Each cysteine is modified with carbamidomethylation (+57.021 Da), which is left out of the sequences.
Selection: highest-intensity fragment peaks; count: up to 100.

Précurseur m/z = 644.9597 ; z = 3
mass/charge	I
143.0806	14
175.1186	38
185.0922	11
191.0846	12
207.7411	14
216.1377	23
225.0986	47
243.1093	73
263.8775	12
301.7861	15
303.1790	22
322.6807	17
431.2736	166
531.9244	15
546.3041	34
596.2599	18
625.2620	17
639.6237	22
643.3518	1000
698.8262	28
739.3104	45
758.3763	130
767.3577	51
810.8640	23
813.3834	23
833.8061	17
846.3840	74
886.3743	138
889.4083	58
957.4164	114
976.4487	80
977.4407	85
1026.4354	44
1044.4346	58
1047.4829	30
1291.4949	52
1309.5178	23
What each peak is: 175.1186 [y1], 303.1790 [y2], 431.2736 [y3], 216.1377 [y3++], 546.3041 [y4], 643.3518 [y5], 758.3763 [y6], 889.4083 [y7], 976.4487 [y8], 1047.4829 [y9], 243.1093 [b3], 625.2620 [b7], 739.3104 [b9], 886.3743 [b10], 957.4164 [b11], 1044.4346 [b12], 225.0986 [b3-H2O], 1026.4354 [b12-H2O]
Possible identities:
1. GGQASHSGGFASMDPDKQR: confident
Modified residues: none
Molecular formula: C78H121N27O29S
Monoisotopic mass: 1931.8544 Da
Precursor error: +1.5 ppm
Explained intensity: 80%
Bonds covered: 12 of 18
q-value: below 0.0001
Protein match: Conidiation-specific protein 10 (SMACR_03018, A0A8S8ZJL9)
Position in protein: 59-77
Protein's organism: Sordaria macrospora
Order not shown by the fragments: G1-Q3, A4-S7

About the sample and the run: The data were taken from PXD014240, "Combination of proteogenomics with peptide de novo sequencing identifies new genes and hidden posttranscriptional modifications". Taxonomy: Sordaria macrospora. Protease: trypsin.